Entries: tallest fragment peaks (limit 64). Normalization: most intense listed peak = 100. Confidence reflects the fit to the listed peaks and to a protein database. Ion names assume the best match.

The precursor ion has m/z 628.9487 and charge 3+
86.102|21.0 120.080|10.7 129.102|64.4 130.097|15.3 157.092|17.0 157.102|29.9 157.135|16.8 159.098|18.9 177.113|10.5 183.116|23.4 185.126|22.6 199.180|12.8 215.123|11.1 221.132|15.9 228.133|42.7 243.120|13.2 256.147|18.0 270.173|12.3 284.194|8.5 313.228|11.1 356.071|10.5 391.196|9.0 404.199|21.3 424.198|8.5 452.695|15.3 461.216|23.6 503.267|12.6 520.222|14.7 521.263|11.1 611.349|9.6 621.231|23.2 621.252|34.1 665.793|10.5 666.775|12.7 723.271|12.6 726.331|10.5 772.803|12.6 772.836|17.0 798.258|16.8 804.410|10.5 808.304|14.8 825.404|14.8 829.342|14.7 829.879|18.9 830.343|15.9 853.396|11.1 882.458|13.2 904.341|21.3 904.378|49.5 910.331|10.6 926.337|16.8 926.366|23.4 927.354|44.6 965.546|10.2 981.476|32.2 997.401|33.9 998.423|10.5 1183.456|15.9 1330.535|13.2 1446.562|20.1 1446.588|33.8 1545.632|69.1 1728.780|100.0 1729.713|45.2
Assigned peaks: no assignments
Interpretation: unknown
Measured neutral mass: 1883.824 Da

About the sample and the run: Conditions of this sample: organism: Helicobacter pylori. enzyme=trypsin.